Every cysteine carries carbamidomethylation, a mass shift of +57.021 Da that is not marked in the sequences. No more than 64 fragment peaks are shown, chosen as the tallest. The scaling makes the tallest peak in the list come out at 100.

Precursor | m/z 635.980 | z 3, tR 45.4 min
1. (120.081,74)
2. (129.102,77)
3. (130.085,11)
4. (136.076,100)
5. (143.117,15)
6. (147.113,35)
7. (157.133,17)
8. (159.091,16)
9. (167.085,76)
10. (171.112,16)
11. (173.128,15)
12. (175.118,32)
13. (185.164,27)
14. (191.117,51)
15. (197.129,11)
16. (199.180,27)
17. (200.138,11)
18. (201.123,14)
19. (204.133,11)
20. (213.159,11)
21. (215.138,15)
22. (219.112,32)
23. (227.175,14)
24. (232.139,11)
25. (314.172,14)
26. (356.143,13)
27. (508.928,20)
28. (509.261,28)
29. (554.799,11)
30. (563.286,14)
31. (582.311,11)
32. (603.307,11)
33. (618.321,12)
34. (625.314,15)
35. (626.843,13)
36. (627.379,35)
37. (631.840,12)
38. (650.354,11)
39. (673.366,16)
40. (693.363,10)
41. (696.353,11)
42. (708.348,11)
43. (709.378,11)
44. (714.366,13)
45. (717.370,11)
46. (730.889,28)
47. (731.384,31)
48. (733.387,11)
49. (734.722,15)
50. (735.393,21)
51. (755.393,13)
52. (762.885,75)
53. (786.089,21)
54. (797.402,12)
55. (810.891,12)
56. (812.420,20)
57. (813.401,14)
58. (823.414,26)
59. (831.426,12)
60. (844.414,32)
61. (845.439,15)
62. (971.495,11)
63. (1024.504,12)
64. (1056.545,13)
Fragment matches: 120.08 [imm(F)] | 129.10 [y1-H2O] | 130.09 [y1-NH3] | 136.08 [imm(Y)] | 147.11 [y1] | 191.12 [a2] | 219.11 [b2] | 356.14 [internal PEE] | 508.93 [y13^3] | 509.26 [y13^3 iso1] | 714.37 [y12^2] | 730.89 [y13-CH4SO^2] | 731.38 [y13-CH4SO^2 iso1] | 762.89 [y13^2] | 812.42 [y14-CH4SO^2] | 844.41 [y14^2] | 1056.55 [y9]
Proposed sequence: AFYPEEISSM(ox)VLTKM(ox)K (prob. 90%)
PTMs: oxidation on M10 and oxidation on M15; Molecular formula: C85H136N18O27S2; Monoisotopic mass: 1904.9264 Da; Share of listed intensity explained: 46%; Bonds covered: 5 of 15; Protein's organism: Homo sapiens; Residues the ladder does not order: A1-F2, E5-I7, S8-M15

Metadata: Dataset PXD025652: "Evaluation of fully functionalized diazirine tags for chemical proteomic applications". The sample was prepared from Homo sapiens. The protein sample was treated with trypsin for digestion. Acquired on Orbitrap Fusion Lumos with HCD.